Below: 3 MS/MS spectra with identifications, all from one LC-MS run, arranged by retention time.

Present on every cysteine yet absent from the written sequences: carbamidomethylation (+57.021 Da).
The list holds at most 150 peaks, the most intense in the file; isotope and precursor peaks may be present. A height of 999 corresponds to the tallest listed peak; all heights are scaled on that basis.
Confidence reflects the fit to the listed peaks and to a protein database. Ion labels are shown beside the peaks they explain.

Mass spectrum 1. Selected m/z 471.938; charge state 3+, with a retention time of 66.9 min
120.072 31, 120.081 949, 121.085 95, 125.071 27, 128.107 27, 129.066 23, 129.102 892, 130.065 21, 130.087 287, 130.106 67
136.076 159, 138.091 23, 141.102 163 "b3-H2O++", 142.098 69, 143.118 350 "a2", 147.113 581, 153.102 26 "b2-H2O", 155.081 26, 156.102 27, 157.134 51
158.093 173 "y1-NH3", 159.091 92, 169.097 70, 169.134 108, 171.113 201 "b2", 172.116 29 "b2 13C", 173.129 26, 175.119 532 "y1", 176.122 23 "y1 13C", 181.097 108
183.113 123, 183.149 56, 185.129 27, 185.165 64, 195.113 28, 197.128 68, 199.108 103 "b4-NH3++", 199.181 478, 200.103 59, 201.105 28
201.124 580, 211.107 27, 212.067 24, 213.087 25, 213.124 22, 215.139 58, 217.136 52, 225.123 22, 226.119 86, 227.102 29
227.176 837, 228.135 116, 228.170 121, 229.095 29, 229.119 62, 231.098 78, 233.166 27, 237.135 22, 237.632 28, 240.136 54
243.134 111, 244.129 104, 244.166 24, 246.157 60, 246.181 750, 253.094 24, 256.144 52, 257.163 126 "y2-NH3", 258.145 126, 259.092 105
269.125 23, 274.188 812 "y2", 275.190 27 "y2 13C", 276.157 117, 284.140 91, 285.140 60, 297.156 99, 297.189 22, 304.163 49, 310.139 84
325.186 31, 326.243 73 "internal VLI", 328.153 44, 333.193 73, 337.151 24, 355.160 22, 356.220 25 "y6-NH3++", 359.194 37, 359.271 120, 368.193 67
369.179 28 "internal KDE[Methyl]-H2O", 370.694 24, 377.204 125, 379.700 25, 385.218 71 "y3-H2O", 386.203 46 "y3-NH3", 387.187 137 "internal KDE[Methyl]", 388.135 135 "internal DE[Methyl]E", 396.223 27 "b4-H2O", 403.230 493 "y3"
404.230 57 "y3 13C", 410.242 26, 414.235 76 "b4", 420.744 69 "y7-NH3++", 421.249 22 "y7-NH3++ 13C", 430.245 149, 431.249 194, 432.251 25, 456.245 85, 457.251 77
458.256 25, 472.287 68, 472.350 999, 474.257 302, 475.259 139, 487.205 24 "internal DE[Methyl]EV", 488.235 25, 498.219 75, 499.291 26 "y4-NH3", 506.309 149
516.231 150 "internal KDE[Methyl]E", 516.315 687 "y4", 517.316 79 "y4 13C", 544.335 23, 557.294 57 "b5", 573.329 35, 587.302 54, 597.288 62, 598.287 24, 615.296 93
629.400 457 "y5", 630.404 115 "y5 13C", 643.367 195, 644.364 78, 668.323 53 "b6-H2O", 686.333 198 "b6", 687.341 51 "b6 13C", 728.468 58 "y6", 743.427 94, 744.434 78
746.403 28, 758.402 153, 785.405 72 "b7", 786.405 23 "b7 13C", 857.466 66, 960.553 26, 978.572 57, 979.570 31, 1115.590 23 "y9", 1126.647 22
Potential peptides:
- GIKDE[Methyl]EVLIEVR, probability 85%
Protein match: aminomethyltransferase (gcvT, Q73M82); Order not fixed by the main ion series: G1-I2

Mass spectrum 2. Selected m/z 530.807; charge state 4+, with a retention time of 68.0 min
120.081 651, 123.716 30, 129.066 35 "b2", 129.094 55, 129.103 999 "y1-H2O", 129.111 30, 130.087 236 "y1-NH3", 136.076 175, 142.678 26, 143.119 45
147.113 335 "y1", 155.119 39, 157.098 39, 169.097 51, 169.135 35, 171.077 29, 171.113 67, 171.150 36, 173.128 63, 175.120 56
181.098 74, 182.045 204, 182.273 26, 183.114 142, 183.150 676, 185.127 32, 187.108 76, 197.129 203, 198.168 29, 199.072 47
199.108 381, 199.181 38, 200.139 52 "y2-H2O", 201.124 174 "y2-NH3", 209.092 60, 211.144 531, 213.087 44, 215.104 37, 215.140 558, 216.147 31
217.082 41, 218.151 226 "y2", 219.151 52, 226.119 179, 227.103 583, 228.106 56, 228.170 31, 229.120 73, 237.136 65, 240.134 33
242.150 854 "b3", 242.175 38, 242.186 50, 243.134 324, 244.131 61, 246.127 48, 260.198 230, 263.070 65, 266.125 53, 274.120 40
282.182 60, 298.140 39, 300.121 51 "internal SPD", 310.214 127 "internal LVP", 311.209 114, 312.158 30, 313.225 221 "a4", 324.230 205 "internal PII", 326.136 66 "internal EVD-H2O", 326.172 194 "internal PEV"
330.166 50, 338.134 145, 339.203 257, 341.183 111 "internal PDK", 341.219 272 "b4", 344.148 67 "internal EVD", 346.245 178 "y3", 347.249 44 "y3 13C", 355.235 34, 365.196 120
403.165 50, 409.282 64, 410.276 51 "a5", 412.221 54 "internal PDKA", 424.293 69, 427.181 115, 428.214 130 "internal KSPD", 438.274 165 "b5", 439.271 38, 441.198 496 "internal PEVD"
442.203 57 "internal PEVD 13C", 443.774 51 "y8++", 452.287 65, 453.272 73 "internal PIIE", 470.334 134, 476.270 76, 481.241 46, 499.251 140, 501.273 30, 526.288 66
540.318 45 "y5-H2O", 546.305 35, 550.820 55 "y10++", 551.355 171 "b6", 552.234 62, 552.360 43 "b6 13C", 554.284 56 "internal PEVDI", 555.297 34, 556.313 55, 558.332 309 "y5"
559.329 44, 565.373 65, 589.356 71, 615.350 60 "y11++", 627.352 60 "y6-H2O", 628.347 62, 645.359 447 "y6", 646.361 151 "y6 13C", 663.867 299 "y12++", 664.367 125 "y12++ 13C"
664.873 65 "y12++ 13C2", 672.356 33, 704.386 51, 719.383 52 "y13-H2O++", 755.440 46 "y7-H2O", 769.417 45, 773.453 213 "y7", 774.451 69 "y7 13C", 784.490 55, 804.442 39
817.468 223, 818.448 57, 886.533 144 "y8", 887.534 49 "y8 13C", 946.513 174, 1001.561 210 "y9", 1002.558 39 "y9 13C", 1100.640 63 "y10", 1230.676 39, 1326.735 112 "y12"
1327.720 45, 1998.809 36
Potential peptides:
- AGLVPIIEPEVDIKSPDKAK selected as M+1, probability 99%
Protein match: Fructose-bisphosphate aldolase class 1 (fda, Q73QV3); Order not fixed by the main ion series: A1-G2, I7-E8, P16-D17

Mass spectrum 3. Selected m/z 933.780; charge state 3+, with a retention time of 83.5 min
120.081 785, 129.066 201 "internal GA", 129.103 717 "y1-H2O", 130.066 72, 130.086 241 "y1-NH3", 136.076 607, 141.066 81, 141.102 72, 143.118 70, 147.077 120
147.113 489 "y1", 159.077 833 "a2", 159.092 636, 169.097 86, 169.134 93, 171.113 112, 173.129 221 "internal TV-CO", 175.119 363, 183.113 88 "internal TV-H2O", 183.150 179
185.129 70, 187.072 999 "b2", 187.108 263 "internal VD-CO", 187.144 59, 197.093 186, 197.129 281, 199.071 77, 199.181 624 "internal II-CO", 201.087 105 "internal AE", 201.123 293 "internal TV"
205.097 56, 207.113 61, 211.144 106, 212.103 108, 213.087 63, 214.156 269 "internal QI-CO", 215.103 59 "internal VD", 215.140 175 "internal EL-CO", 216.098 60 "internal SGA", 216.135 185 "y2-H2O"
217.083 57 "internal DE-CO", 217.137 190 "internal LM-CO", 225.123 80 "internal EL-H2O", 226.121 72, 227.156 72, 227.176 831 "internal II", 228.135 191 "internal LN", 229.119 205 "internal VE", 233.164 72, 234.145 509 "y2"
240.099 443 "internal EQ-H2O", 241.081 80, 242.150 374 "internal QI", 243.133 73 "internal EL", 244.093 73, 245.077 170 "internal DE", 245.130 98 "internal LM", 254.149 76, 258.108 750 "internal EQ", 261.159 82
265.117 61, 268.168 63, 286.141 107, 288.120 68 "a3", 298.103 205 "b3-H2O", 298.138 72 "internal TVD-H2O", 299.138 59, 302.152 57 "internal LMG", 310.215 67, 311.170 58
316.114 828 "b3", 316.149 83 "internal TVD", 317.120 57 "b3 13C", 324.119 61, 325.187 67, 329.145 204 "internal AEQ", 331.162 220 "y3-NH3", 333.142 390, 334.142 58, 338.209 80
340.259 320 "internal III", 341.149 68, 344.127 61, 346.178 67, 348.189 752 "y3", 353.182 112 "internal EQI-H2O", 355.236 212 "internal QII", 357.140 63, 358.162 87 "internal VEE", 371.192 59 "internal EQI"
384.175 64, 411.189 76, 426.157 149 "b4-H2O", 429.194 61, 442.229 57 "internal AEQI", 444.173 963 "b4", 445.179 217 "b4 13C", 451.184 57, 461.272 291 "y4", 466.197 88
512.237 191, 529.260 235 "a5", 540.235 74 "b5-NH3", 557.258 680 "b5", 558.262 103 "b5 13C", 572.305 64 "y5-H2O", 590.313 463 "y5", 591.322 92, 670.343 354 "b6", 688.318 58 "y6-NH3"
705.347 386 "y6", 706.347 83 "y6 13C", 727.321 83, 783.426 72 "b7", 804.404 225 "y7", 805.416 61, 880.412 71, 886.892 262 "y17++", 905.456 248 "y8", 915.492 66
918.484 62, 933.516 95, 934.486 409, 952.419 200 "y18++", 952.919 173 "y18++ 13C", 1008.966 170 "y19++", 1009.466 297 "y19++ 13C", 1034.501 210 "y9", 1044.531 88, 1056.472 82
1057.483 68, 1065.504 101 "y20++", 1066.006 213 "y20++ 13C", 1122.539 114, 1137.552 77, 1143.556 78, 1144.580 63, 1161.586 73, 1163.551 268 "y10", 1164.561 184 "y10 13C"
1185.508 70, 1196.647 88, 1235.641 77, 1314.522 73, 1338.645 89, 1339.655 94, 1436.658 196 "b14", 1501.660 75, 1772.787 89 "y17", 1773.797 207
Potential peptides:
- DAEQIIILMGSGADTVEETVDELNSK and a sodium ion in place of a proton (+21.982 Da), position not fixed by the fragments, probability 90%
Protein match: Pyruvate ferredoxin/flavodoxin oxidoreductase family protein (TDE_0665, Q73PY0)

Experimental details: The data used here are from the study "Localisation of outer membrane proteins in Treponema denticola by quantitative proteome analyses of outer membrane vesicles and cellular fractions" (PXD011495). Species sampled: Treponema denticola ATCC 35405. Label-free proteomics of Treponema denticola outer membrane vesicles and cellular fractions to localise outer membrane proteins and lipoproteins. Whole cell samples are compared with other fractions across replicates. Experimental condition: strain: ATCC 35405. The protease here was trypsin. Fragmentation by HCD; spectra measured on Q Exactive.